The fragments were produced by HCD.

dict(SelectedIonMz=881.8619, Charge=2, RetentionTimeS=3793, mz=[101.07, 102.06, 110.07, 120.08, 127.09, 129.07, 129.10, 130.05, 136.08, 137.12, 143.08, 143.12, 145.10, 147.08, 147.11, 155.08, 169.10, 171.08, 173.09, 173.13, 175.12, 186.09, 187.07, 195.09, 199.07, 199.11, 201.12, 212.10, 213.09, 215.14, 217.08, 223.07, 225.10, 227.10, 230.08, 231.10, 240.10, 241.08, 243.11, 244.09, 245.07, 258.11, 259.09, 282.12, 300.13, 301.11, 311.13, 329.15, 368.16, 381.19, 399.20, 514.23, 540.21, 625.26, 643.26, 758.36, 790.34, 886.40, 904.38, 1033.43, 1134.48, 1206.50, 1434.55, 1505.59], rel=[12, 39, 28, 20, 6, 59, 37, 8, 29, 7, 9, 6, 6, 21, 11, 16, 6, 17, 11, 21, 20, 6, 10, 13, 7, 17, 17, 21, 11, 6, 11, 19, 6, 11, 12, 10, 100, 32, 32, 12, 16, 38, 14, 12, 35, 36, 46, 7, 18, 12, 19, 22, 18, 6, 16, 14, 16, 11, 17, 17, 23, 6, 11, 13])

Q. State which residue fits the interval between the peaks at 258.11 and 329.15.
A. Gap 71.04: alanine (A), residue mass 71.04.

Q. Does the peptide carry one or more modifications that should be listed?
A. No reportable modification.

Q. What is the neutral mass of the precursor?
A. 1761.709 Da, the result of (m/z minus 1.00728) times 2.

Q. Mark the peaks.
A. 243.11 (y2 +HS), 300.13 (y3 +G), 399.20 (y4 +V), 514.23 (y5 +D), 643.26 (y6 +E), 790.34 (y7 +F), 904.38 (y8 +N), 1033.43 (y9 +E), 1134.48 (y10 +T), 1505.59 (y15), 258.11 (b2 +EQ), 329.15 (b3 +A), 225.10 (y2-H2O), 282.12 (y3-H2O), 381.19 (y4-H2O), 625.26 (y6-H2O), 240.10 (b2-H2O), 241.08 (b2-NH3), 311.13 (b3-H2O), 368.16 (b4-H2O), 540.21 (b6-H2O), 102.06 (a1), 129.07 (internal AG), 145.10 (internal AT-CO), 155.08 (internal AT-H2O), 173.09 (internal AT), 186.09 (internal AGG), 187.07 (internal DA), 195.09 (internal GH), 213.09 (internal TE-H2O), 230.08 (internal GGD), 231.10 (internal TE), 244.09 (internal EN), 301.11 (internal AGGD), 101.07 (imm(Q)), 110.07 (imm(H)), 120.08 (imm(F))

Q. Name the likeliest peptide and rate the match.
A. EQAGGDATENFEDVGHS (0.99)

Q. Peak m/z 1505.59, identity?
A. The identity of the m/z 1505.59 peak is y15: the last 15 residues (AGGDATENFEDVGHS), charge 1+.

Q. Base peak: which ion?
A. m/z 240.10 = b2-H2O; the first 2 residues (EQ), charge 1+ after loss of water.

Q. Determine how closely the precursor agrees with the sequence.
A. theoretical_mz=881.8612; error=+0.8 ppm.